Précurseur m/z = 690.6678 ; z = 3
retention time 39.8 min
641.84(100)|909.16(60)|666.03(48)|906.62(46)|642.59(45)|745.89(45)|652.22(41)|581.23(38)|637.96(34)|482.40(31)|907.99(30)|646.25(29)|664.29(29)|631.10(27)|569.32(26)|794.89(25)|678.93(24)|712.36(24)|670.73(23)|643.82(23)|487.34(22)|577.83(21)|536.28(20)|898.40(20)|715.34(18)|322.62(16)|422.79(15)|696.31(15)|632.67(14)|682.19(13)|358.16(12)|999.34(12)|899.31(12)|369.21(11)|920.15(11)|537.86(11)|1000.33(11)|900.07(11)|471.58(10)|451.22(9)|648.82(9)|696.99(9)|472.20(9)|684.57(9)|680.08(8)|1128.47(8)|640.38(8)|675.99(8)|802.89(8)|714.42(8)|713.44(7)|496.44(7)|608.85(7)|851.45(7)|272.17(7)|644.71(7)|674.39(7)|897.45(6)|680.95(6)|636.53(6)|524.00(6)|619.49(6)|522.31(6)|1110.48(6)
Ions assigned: y3+ +HGR 369.21 | y4+ +I 482.40 | y5+ +V 581.23 | y6+ +M 712.36 | y7+ +W 898.40 | y8+ +T 999.34 | y9+ +E 1128.47 | b6++ 536.28 | b10++ 794.89 | b11++ +I 851.45 | b12++ +H 920.15 | y9-H2O+ 1110.48 | b3-H3PO4++ 322.62 | b4-H3PO4+ 715.34 | b4-H3PO4++ 358.16 | b5-H3PO4++ 422.79 | b6-H3PO4++ 487.34 | b7-H3PO4++ 537.86 | b7-H2O++ 577.83 | b8-H3PO4++ 631.10 | b8-H2O++ 670.73 | b9-H3PO4++ 696.31 | a3+ 714.42 | y6+ 13C 713.44 | y7+ 13C 899.31
Interpretation: [TMTpro]-RNS[Phospho]AEETWMVIHGR - 99%
Mods: a TMTpro tag on the N-terminus and phosphorylation on S3; Monoisotopic mass: 2068.9838 Da; Precursor mass error: -1.1 ppm; Share of listed intensity explained: 35%; Cleavages seen: 8 of 13; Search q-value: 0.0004; Protein: Cytochrome b5 type B (Cyb5b, Q9CQX2); Neutral mass: 2068.982 Da

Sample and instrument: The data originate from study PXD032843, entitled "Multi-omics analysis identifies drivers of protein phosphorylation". Derived from Mus musculus. The proteins were cleaved with trypsin. Which fragmentation method? CID. Fragment masses are of low resolution, good to about 0.5 m/z.